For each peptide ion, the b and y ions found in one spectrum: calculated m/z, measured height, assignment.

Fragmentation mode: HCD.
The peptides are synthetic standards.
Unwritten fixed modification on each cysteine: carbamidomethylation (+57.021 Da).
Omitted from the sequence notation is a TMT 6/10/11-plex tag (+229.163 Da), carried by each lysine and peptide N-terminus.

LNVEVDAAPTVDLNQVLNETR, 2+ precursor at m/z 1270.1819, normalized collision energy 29
276.167   14 y2; 343.254   29 b1; 457.297   29 b2; 556.366   29 b3
685.408   43 b4; 784.477   29 b5; 899.504   86 b6; 970.541   43 b7
1041.578   100 b8; 1086.590   43 y9; 1201.617   14 y10; 1453.774   29 b12
1498.786   71 y13; 1569.823   14 y14; 1640.860   43 y15; 1755.887   14 y16

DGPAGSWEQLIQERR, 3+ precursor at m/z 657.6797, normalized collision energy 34
166.114   100 y2²⁺; 175.119   62 y1; 294.664   3 y4²⁺; 331.220   23 y2
345.197   36 b1; 351.206   8 y5²⁺; 402.219   18 b2; 407.748   5 y6²⁺
471.778   31 y7²⁺; 536.299   5 y8²⁺; 570.308   18 b4; 588.321   10 y4
627.330   26 b5; 629.339   8 y9²⁺; 701.405   8 y5; 714.362   67 b6
785.410   5 y13²⁺; 813.921   51 y14²⁺; 898.960   18 b14²⁺; 900.441   33 b7
942.548   3 y7; 1029.484   18 b8; 1157.542   10 b9; 1270.627   3 b10

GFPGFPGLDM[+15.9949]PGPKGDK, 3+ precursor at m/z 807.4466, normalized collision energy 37
287.192   44 b1; 376.276   73 y1; 434.260   100 b2; 491.303   6 y2
501.821   29 y5²⁺; 530.332   16 y6²⁺; 548.324   19 y3; 578.858   88 y7²⁺
588.334   28 b4; 652.376   19 y8²⁺; 709.889   2 y9²⁺; 735.403   66 b5
843.468   9 y12²⁺; 889.477   8 b7; 917.003   1 y13²⁺; 994.040   4 y15²⁺
1002.635   12 y5; 1023.032   2 b16²⁺; 1059.656   8 y6; 1117.588   33 b9
1156.709   16 y7; 1264.623   2 b10

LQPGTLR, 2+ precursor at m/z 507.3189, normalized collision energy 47
175.119   100 y1; 272.166   2 y5²⁺; 288.203   11 y2; 343.254   62 b1
389.251   2 y3; 446.272   5 y4; 471.313   86 b2; 543.325   30 y5
568.366   2 b3; 625.387   19 b4; 671.383   7 y6; 726.435   10 b5